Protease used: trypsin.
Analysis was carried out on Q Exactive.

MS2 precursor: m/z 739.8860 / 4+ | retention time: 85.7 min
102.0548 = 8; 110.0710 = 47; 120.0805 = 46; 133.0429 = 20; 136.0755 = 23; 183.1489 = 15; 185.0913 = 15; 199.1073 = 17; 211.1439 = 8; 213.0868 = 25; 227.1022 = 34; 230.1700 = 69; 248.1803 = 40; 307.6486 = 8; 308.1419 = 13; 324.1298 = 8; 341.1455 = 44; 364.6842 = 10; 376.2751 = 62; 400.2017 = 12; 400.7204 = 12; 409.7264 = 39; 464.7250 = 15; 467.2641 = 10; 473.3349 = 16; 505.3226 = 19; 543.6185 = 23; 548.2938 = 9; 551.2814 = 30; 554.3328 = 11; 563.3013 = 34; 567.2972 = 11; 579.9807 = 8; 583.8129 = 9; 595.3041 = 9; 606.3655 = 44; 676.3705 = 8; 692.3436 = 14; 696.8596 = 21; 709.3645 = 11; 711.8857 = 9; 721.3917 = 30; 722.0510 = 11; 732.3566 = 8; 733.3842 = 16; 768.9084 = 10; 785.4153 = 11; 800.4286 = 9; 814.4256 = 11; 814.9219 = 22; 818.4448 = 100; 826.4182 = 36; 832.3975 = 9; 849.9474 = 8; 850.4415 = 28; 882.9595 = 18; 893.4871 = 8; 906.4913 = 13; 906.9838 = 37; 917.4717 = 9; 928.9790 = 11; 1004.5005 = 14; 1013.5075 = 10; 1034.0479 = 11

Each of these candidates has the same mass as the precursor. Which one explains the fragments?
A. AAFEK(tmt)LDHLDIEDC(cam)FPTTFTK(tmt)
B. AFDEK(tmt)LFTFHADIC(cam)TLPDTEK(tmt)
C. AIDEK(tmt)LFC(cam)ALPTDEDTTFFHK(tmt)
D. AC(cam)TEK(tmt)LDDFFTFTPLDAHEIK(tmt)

Final answer: B, AFDEK(tmt)LFTFHADIC(cam)TLPDTEK(tmt). Totals of matched b and y ions: 1 for A, 13 for B, 1 for C and 2 for D.

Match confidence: 99%
Peak identities: 376.28 (y1+), 505.32 (y2+), 606.37 (y3+), 721.39 (y4+), 818.44 (y5+), 409.73 (y5++), 467.26 (b6++), 733.38 (b10++), 768.91 (b11++), 826.42 (b12++), 551.28 (b12+++), 882.96 (b13++), 1013.51 (b15++), 800.43 (y5-H2O+), 400.72 (y5-H2O++), 1004.50 (b15-H2O++), 183.15 (int. LP-CO), 185.09 (int. PD-CO), 211.14 (int. LP), 213.09 (int. PD), 324.13 (int. HAD), 102.05 (E immonium), 110.07 (H immonium), 120.08 (F immonium), 133.04 (C(cam) immonium), 230.17 (cleaved tag)